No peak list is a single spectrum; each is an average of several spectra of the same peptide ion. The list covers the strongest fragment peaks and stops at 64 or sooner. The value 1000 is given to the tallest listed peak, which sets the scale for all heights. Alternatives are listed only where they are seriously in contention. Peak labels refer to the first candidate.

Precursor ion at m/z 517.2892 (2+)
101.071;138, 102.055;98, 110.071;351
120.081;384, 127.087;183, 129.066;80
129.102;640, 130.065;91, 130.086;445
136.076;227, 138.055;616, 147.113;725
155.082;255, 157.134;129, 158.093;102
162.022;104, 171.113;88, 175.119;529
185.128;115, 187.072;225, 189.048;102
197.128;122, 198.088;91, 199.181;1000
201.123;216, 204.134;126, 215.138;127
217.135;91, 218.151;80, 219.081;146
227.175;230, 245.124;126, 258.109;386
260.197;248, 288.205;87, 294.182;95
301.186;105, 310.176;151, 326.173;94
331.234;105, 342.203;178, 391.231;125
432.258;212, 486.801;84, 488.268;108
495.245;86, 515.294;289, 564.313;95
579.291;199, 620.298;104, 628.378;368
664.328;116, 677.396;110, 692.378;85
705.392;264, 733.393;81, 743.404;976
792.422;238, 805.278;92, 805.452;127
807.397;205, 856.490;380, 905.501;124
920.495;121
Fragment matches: 158.093 (y1-NH3), 175.119 (y1), 199.181 (a2), 227.175 (b2), 245.124 (y2-NH3), 342.203 (b3), 432.258 (y4), 515.294 (y5-CH4SO), 579.291 (y5), 628.378 (y6-CH4SO), 692.378 (y6), 743.404 (y7-CH4SO), 807.397 (y7), 856.490 (y8-CH4SO), 920.495 (y8)
Top candidate: ILDIM(+15.99)GLSR
Confidence: 99%
Close rivals: n/a
Modifications: oxidation on M5 | Calculated monoisotopic mass: 1032.5638 Da | Intensity explained: 36% | Source protein: Phosphoenolpyruvate synthase regulatory protein (ppsR, P0A8A4) | Protein's organism: Escherichia coli

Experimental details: Sample from Escherichia coli. Tandem mass spectra were obtained by HCD.